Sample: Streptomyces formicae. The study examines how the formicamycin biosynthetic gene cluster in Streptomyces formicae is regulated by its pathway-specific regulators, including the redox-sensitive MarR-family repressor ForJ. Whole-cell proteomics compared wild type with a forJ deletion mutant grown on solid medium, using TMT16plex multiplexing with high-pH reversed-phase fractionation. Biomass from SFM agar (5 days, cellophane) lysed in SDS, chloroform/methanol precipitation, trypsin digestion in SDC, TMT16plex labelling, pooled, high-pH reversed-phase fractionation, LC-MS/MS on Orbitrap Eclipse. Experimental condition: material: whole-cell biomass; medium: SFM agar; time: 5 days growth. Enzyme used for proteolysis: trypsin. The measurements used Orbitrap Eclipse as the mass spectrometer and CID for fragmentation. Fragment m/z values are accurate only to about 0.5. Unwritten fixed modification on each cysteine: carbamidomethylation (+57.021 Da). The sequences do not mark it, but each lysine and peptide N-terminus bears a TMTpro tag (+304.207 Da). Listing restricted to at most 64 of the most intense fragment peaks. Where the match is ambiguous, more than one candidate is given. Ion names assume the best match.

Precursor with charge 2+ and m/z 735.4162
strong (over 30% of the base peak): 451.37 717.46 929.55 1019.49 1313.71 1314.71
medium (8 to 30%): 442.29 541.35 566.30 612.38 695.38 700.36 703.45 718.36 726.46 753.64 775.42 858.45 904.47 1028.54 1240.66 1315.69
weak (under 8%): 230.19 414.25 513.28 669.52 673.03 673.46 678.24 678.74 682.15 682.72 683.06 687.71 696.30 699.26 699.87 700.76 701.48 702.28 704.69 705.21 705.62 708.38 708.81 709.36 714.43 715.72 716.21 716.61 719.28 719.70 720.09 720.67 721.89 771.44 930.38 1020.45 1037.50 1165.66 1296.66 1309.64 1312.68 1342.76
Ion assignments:
- 451.37: y1
- 566.30: y2
- 695.38: y3
- 858.45: y4
- 929.55: y5
- 1028.54: y6
- 442.29: b1
- 541.35: b2
- 612.38: b3
- 775.42: b4
- 904.47: b5
- 1019.49: b6
- 414.25: a1
- 513.28: a2
- 726.46: precursor-H2O++
- 696.30: y3 13C
- 930.38: y5 13C
- 1020.45: b6 13C
Proposed sequence: HVAYEDK, probability 0.99
PTMs: only the fixed ones
Molecular formula: C54[13C]14H106N12[15N]4O19
Explained intensity: 45%
Bond coverage: 6 of 6
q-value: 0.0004
Source protein: Protein TolB (KY5_5698, A0A291QGS9)
Protein positions: 223-229
Species: Streptomyces formicae
Residues the ladder does not order: none